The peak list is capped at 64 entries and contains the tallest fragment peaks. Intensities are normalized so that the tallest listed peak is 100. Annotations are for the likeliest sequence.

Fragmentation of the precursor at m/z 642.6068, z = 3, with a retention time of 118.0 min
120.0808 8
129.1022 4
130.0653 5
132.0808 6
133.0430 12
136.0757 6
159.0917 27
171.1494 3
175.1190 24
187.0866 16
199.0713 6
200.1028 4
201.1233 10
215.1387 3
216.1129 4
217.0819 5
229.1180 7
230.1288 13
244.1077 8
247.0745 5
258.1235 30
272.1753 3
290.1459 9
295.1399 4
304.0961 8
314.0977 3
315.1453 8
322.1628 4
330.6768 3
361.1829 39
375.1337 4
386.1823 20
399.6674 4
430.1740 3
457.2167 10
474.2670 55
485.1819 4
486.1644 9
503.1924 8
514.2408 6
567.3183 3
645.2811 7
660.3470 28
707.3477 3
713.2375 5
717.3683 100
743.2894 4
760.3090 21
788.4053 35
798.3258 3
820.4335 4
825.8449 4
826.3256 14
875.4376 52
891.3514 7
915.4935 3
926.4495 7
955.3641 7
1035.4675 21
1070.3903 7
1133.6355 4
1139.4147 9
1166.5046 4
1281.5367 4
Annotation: {"C(cam) immonium": 133.0430, "W immonium": 159.0917, "y_1": 175.1190, "internal QA": 200.1028, "internal GW-CO": 216.1129, "a_2": 230.1288, "internal GW": 244.1077, "internal MD": 247.0745, "b_2": 258.1235, "y_2": 290.1459, "internal GMD": 304.0961, "internal WQ": 315.1453, "y_5-NH3(2+)": 322.1628, "y_5(2+)": 330.6768, "y_3": 361.1829, "internal AGMD": 375.1337, "b_3": 386.1823, "b_4": 457.2167, "y_4": 474.2670, "b_5": 514.2408, "b_6": 645.2811, "y_5": 660.3470, "y_6": 717.3683, "b_7": 760.3090, "y_7": 788.4053, "y_15-H2O(2+)": 825.8449, "y_8": 875.4376, "b_8": 891.3514, "y_9": 1035.4675, "y_10": 1166.5046, "y_11": 1281.5367}
First choice: AWQAGMDMC[Carbamidomethyl]SAGWLADR
Conf.: 99%
Next best: nothing close
Precursor error: -1.7 ppm | Explained intensity: 75% | Bonds covered: 15 of 16 | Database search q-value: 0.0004 | Species: Homo sapiens | Residues the ladder does not order: A1-W2

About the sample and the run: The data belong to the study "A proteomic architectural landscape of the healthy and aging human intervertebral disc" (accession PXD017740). The sample under study is from Homo sapiens. Experimental condition: material: intervertebral disc; extract: 4M guanidine hydrochloride extract, tryptic peptides; fraction: high pH reversed-phase fraction 2. Peptides were generated by digestion with trypsin. Instrument: Orbitrap Fusion Lumos; fragmentation: HCD.